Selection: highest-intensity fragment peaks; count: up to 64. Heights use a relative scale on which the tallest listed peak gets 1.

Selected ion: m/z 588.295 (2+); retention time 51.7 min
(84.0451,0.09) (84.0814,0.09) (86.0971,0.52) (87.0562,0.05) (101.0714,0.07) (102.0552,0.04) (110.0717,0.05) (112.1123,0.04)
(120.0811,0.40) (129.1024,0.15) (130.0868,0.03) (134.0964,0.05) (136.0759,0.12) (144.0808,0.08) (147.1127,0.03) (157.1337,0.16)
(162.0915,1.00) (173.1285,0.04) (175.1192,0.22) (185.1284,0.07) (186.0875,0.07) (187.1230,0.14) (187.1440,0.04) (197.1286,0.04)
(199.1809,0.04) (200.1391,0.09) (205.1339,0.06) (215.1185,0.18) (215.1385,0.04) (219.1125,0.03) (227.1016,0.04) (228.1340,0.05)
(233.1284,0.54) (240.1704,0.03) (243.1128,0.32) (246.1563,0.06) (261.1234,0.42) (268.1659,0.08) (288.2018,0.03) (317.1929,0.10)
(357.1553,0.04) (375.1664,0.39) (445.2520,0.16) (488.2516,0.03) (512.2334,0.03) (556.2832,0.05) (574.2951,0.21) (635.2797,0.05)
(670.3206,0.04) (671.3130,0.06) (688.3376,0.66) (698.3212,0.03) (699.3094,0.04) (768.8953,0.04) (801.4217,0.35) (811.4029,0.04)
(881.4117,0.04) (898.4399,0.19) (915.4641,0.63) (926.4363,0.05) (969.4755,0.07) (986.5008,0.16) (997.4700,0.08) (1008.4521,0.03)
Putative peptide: [Acetyl]-FANLNEQAAR, 80%; alternatively none of these, 20%
Measured neutral mass: 1174.575 Da
Assigned peaks: a1+ (162.0915); y6+ (688.3376); y8+ (915.4641); a2+ (233.1284); Imm-L/I (86.0971); b2+ (261.1234); Imm-F (120.0811); b3+ (375.1664); y7+ (801.4217); b2-H2O+ (243.1128); y1+ (175.1192); y5+ (574.2951); y8-NH3+ (898.4399); y9+ (986.5008); y4+ (445.2520); y3+ (317.1929); Imm-E-H2O (84.0451); int(NL-CO) (200.1391); Imm-Q (101.0714); y9-NH3+ (969.4755); int(AN) (186.0875); y2+ (246.1563); y6-NH3+ (671.3130); Imm-N (87.0562); int(NL) (228.1340); y5-H2O+ (556.2832); b3-H2O+ (357.1553); Imm-E (102.0552); y6-H2O+ (670.3206); b4+ (488.2516)

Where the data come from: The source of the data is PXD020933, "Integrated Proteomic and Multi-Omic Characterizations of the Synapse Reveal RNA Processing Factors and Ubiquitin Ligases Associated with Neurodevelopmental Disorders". The study covers Homo sapiens and Mus musculus. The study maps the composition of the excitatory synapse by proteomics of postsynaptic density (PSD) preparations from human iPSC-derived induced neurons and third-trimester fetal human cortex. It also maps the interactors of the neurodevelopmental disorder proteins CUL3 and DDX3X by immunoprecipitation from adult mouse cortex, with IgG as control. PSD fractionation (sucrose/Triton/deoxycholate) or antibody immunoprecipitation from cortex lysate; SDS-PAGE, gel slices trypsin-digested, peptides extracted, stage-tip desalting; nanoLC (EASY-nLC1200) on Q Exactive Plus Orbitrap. Sample conditions: strain: hiPSC-derived induced neurons; material: induced neurons; time: 3 weeks; extract: postsynaptic density fraction. Digestion was done with trypsin. Precursors were fragmented using HCD.